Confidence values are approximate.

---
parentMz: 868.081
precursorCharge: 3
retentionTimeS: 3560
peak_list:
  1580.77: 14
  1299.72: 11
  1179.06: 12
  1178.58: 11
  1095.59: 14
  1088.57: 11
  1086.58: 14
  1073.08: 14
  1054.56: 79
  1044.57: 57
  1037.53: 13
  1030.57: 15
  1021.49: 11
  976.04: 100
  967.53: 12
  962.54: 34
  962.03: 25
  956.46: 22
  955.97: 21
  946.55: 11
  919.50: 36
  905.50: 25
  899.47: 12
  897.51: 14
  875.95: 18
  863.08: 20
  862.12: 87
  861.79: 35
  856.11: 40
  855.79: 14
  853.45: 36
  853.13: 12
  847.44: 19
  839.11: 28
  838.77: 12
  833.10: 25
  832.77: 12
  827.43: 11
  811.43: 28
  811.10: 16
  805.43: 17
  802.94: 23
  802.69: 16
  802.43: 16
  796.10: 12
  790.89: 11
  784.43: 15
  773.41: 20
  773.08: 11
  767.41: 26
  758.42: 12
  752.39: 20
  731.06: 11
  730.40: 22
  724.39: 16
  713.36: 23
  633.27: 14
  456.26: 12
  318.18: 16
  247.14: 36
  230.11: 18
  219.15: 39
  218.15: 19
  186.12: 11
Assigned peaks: 219.15 is a2; 247.14 is b2; 955.97 is y18²⁺; 847.44 is y16²⁺; 218.15 is y2; 875.95 is y17²⁺; 318.18 is b3; 1580.77 is y15; 1021.49 is y19²⁺; 790.89 is y15²⁺; 946.55 is y9
Candidates: {"VFAENMC(+57.02)GLSEDATMTKESAVIAK": 0.90}
Calculated mass: 2601.2125 Da; From protein: Myosin-binding protein C, slow-type (Mybpc1, A0A571BEN1); Stretches of unproven order: V1-F2, E4-N5, S10-M15, T16-I22, A23-K24

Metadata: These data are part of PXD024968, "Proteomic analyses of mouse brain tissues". Sample from Mus musculus. Protein digestion was performed with trypsin. These are HCD spectra acquired on Q Exactive HF.